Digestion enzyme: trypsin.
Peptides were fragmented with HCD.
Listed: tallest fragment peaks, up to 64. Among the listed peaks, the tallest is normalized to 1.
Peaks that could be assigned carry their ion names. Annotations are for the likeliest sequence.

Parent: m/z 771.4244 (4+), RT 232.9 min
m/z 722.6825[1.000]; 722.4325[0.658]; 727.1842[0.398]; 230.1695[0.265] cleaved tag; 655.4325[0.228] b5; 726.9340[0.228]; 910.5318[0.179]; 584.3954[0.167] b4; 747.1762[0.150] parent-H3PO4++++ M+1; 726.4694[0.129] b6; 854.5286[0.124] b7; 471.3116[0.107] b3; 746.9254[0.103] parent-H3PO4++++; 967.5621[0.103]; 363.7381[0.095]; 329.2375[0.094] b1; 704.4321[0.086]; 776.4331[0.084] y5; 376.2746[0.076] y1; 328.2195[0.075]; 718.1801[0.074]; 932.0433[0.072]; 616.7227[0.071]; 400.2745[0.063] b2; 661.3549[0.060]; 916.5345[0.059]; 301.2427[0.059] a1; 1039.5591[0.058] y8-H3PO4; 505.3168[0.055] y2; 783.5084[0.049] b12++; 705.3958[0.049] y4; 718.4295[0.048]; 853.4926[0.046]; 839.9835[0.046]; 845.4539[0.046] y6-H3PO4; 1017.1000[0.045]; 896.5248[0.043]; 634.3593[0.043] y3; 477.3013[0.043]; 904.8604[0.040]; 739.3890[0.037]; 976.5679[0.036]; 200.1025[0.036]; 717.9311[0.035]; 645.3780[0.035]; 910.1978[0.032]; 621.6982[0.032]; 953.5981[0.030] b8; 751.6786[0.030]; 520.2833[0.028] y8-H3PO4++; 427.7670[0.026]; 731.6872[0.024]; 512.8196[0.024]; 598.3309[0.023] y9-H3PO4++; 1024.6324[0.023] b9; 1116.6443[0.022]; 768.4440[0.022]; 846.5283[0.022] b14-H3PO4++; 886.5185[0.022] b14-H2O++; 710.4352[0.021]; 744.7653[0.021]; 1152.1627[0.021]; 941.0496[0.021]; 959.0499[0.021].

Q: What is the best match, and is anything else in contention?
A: [TMT6plex]-VAALAAQVAALK[TMT6plex]GS[Phospho]RPPS[Phospho]AAEEK[TMT6plex]
Certainty: 0.99
Other contenders: none

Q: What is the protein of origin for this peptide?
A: Uncharacterized protein (CHLRE_03g161550v5, A8IFZ1), residues 481 to 503.

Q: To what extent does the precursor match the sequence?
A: Since the calculated m/z is 771.4222, the error works out to +2.8 ppm.